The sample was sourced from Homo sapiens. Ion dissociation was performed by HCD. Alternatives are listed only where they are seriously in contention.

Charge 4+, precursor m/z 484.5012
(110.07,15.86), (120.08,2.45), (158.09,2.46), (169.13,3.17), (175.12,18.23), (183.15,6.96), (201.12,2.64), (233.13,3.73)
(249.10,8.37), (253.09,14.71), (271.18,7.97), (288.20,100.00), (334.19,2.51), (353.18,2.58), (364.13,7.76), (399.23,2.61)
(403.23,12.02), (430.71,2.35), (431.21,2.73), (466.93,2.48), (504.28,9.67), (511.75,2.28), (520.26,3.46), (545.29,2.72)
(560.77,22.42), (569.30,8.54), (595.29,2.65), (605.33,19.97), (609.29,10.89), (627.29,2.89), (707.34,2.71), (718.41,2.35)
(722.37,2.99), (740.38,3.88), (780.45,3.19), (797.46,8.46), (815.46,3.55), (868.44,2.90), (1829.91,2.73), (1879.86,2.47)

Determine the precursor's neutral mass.
The expression (m/z − 1.00728) × 4 evaluates to 1933.976 Da.

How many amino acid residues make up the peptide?
Peptide length = 16 residues.

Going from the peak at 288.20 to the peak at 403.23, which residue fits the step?
The residue mass of aspartate (D) is 115.03, which matches the gap of 115.03.

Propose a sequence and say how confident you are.
M(ox)LHQTIQHDPLTTDLR, probability 99%

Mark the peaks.
y(1) 175.12, y(2) 288.20, y(3) 403.23, y(4) 504.28, y(5) 605.33, y(6) 718.41, y(7) 815.46, b(6) 740.38, b(7) 868.44, b(9) 2+ 560.77, b(10) 2+ 609.29, y(1)-NH3 158.09, y(2)-NH3 271.18, y(7)-H2O 797.46, y(7)-H2O 2+ 399.23, b(3)-CH4SO 334.19, b(6)-H2O 722.37, a(2) 233.13, HD internal 253.09, imm(H) 110.07

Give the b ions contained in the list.
b6, b7, b9 and b10.

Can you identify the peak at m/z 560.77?
m/z 560.77 is assigned as b(9) 2+, that is, the first 9 residues (MLHQTIQHD), charge 2+.

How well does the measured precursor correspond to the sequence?
The deviation from the calculated m/z of 484.4993 is +4.0 ppm.

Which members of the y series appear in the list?
y1, y2, y3, y4, y5, y6 and y7.